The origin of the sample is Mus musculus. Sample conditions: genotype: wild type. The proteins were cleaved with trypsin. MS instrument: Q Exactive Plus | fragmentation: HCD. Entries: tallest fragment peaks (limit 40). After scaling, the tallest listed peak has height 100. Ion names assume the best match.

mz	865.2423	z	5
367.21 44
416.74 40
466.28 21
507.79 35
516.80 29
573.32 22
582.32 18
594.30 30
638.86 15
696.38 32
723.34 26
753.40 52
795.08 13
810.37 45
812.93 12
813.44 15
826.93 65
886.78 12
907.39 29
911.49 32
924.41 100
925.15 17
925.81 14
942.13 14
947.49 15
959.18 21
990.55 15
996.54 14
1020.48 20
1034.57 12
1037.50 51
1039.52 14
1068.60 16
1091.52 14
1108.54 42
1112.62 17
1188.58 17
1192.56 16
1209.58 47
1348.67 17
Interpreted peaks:
- 594.30: y5
- 723.34: y6
- 810.37: y7
- 924.41: y8
- 1037.50: y9
- 1108.54: y10
- 1209.58: y11
- 367.21: b7 2+
- 416.74: b8 2+
- 466.28: b9 2+
- 516.80: b10 2+
- 582.32: b11 2+
- 638.86: b12 2+
- 696.38: b13 2+
- 753.40: b14 2+
- 826.93: b15 2+
- 886.78: b24 3+
- 907.39: y8-NH3
- 1020.48: y9-NH3
- 1192.56: y11-NH3
- 507.79: b10-H2O 2+
- 573.32: b11-H2O 2+
Peptide call: RAALPSHVVTMLDNFPTNLHPMSQLSAAITALNSESNFAR - good
Mods: none; Chemical formula: C188H301N55O58S2; Matched intensity: 73%; Cleavages seen: 17 of 39; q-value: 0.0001; Observed mass: 4321.175 Da; Order not fixed by the main ion series: R1-H7, P16-Q24, L25-I29, S36-R40